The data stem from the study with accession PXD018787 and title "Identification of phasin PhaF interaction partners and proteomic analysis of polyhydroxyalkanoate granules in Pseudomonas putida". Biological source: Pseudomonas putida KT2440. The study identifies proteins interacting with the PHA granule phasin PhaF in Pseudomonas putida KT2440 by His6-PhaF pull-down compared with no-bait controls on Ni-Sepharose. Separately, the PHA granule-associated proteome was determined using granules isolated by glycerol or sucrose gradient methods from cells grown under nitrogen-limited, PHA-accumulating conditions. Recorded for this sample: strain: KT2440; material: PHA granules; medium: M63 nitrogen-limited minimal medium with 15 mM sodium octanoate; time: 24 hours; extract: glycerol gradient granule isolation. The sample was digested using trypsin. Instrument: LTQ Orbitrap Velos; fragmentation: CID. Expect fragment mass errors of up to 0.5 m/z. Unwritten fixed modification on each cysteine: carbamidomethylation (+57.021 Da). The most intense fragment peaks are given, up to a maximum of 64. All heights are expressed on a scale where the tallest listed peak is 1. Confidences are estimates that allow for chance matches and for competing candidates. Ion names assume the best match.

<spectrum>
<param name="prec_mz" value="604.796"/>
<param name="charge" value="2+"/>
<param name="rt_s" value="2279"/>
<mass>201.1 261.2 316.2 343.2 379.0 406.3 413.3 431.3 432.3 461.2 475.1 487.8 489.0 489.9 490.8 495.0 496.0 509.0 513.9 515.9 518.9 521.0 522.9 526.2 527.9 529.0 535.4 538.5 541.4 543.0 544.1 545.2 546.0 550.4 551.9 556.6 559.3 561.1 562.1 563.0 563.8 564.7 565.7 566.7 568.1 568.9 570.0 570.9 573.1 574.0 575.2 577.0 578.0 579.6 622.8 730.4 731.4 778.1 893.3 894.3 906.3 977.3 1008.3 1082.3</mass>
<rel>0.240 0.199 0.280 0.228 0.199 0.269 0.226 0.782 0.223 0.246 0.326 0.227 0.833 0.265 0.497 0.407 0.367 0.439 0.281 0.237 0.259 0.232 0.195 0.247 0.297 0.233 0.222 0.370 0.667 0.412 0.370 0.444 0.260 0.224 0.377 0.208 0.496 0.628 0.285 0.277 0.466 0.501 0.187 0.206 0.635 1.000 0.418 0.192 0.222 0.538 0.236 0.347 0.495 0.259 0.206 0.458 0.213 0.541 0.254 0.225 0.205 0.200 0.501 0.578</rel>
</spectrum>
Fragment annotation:
| m/z | ion |
|---|---|
| 431.3 | y4 |
| 544.1 | y5 +L |
| 730.4 | y7 +EG |
| 893.3 | y8 +Y |
| 1008.3 | y9 +D |
| 201.1 | b2 +LS |
| 316.2 | b3 +D |
| 778.1 | b7 |
| 906.3 | b8 +Q |
| 977.3 | b9 +A |
| 461.2 | b4-18 |
| 432.3 | y4 isotope |
| 731.4 | y7 isotope |
Peptide matches:
- LSDYEGLQAGR	0.90
Modified residues: none
Cleavages seen: 7 of 10
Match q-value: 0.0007
Protein match: Paraquat-inducible protein B (PP_0599, Q88Q96)
Measured neutral mass: 1207.577 Da